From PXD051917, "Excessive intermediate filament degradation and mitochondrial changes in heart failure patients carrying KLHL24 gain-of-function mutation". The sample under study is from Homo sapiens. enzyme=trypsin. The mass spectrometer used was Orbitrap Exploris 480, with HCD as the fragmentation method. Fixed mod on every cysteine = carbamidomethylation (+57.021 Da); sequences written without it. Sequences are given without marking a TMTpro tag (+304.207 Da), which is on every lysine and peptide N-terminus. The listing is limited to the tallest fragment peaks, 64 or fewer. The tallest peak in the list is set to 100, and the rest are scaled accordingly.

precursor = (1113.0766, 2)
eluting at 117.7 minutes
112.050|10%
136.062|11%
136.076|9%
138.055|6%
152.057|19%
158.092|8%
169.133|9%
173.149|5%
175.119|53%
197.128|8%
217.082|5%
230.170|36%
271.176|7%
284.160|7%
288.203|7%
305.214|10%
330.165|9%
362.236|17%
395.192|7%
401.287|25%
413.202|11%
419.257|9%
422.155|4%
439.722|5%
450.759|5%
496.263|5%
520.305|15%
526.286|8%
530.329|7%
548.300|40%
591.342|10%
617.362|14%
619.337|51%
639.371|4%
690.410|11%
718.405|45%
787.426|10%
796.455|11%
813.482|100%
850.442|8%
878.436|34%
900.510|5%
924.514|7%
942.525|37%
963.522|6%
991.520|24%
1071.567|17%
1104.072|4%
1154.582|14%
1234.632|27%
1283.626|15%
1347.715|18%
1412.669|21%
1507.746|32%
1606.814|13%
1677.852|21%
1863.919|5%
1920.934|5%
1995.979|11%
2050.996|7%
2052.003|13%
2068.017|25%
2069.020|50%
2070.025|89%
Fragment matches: 813.482 is y7, 175.119 is y1, 619.337 is b4, 718.405 is b5, 548.300 is b3, 942.525 is y8, 878.436 is b6, 1507.746 is y12, 1234.632 is y10, 401.287 is y3, 991.520 is b7, 1677.852 is y14, 1412.669 is b10, 1347.715 is y11, 1071.567 is y9, 362.236 is b1, 520.305 is a3, 1283.626 is b9, 617.362 is y5, 1154.582 is b8, 1606.814 is y13, 690.410 is a5, 796.455 is y7-NH3, 413.202 is int EPVS, 305.214 is cleaved tag, 591.342 is a4, 419.257 is b2, 136.076 is imm. Y, 330.165 is int SEL, 169.133 is int PV-CO, 526.286 is int PVSEL, 850.442 is a6, 158.092 is y1-NH3, 197.128 is int PV, 288.203 is y2, 924.514 is y8-H2O, 284.160 is int PVS, 271.176 is y2-NH3, 530.329 is y4, 963.522 is a7, 1863.919 is y16, 217.082 is int SE, 639.371 is int PVSELL, 1104.072 is prec-H2O²⁺, 422.155 is int YEE
Peptide: GGEAVCLYEEPVSELLR (near certain, 99%)
Modified residues: only the fixed ones | Elemental formula: C91[13C]7H158N22[15N]2O32S | Mass error: +0.7 ppm | Source protein: Beta-mannosidase (MANBA, O00462) | Organism: Homo sapiens